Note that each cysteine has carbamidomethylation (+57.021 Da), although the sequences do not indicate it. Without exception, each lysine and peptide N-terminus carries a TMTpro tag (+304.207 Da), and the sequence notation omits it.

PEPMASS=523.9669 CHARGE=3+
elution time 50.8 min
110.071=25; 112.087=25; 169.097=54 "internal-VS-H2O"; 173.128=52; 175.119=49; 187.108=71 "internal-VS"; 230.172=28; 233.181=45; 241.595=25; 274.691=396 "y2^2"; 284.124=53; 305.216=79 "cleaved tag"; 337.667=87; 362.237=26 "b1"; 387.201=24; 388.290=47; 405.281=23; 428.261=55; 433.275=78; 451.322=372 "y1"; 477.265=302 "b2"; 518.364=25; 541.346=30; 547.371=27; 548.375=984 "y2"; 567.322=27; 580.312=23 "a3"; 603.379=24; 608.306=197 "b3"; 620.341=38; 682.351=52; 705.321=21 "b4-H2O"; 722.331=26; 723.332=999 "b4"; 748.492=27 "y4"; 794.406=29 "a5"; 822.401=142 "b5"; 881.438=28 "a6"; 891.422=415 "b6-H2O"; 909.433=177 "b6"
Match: GDMDVSLPK
Chance of being right: 99%
Chemical formula: C56[13C]14H118N12[15N]4O21S
Share of listed intensity explained: 83%
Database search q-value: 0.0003
Protein match: Neuroblast differentiation-associated protein AHNAK (AHNAK, Q09666)
Taxon: Homo sapiens
Neutral mass: 1568.879 Da
Residues the ladder does not order: none

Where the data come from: Source species: Homo sapiens. Conditions of this sample: material: cells. Protease used: trypsin. The peptide ions were fragmented by HCD.